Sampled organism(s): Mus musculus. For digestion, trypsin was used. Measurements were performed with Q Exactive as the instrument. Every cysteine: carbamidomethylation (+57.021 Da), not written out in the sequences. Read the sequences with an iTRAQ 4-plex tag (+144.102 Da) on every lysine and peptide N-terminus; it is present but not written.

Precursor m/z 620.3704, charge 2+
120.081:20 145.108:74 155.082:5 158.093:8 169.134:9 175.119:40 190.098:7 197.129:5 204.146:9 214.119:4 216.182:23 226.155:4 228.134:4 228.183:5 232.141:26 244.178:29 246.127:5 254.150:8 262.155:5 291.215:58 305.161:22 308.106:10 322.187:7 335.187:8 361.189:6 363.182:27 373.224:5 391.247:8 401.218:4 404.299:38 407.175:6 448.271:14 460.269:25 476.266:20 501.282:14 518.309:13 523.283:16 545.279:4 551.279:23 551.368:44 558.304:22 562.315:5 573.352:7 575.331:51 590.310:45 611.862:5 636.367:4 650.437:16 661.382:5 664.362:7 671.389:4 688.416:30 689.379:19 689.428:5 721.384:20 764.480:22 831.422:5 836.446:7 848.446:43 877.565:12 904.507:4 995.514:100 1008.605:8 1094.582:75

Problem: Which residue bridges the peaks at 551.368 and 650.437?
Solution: Subtraction gives 99.069, which matches the residue mass of valine (V) (99.068).

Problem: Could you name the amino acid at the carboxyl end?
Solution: Lysine, symbol K.

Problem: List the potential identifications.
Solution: SMLNVFLK, almost certain, 99%

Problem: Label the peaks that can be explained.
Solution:
imm F: 120.081
tag ion: 145.108
a1: 204.146
b1: 232.141
y1: 291.215
a2: 335.187
int(NVF): 361.189
b2: 363.182
y2: 404.299
a3: 448.271
b3: 476.266
y3: 551.368
a4: 562.315
b4: 590.310
prec-NH3^2+: 611.862
y4: 650.437
a5: 661.382
b5: 689.379
y5: 764.480
b6: 836.446
y6: 877.565
y7: 1008.605

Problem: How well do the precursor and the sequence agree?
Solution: The calculated m/z equals 620.3723; accordingly, the error equals -3.1 ppm.